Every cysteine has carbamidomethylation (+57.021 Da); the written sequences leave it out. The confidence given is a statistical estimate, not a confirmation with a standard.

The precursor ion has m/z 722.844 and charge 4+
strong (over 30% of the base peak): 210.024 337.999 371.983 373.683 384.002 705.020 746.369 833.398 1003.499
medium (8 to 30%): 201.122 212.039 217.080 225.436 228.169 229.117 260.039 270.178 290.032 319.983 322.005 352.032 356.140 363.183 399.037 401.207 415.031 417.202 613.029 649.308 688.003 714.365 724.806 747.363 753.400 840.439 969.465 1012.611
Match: GIVKPEESETDEDDLDLGISPNATSEK
Estimated confidence: 0.90
Also possible: nothing close
Modifications: none; Calculated mass: 2887.3458 Da; Explained intensity: 41%; Precursor neutral mass: 2887.347 Da; Order taken from the database: G1-V3, K4-E7, T10-L17, G18-I19, N22-T24, S25-K27
Peak assignments:
270.178: b3
356.140: internal-PEE
363.183: y3
373.683: y7^2
417.202: y8^2
649.308: y6
746.369: y7
753.400: b7
833.398: y8
840.439: b8
969.465: b9
1003.499: y10

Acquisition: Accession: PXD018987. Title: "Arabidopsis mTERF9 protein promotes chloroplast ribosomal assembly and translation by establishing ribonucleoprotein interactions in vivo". The sample under study is from Arabidopsis thaliana. Peptides were generated by digestion with trypsin. What were the spectra measured on? Q Exactive.